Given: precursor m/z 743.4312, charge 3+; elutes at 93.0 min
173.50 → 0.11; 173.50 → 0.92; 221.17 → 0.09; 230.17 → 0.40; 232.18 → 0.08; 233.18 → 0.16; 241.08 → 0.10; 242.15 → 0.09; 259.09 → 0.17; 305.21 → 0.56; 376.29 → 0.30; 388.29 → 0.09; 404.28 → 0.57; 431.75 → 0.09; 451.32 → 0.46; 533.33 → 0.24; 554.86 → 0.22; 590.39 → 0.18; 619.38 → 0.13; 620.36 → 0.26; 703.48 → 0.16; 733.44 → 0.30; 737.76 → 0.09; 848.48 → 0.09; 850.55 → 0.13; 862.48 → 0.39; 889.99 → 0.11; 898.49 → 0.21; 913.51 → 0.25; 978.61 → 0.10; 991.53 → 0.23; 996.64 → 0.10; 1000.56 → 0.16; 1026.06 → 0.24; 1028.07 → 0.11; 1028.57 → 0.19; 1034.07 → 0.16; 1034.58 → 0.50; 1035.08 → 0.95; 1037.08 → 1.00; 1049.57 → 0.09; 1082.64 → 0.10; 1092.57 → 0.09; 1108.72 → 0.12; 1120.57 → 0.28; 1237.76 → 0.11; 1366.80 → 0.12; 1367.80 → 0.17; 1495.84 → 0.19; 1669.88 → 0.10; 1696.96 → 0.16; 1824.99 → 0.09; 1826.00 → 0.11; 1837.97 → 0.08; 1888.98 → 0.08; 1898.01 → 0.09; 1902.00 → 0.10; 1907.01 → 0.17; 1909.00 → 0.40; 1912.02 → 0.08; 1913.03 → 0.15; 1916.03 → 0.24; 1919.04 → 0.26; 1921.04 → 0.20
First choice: (+304.21)-VESLEEEIQFLRK(+304.21)
Confidence: 99%
Calculated monoisotopic mass: 2227.2709 Da
Precursor mass error: +0.4 ppm
Intensity explained: 39%
Backbone bonds with an ion: 8 of 12
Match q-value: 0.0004
Protein's organism: Rattus norvegicus
Marked peaks:
tag ion	305.21
a1	376.29
b1	404.28
y1	451.32
b2	533.33
y6(2+)	554.86
y2-NH3	590.39
y7(2+)	619.38
b3	620.36
y3-NH3	703.48
b4	733.44
y11(2+)	848.48
y4-NH3	850.55
b5	862.48
y5-NH3	978.61
b6	991.53
a7	1092.57
y6	1108.72
b7	1120.57
y7	1237.76
y8	1366.80
y8 M+1	1367.80
y9	1495.84
y12	1824.99
y12 M+1	1826.00

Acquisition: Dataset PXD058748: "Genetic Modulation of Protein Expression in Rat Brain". The sample under study is from Rattus norvegicus. Conditions of this sample: material: whole brain. Proteins were cut into peptides with trypsin. The instrument was Orbitrap Fusion, and the fragmentation method was HCD.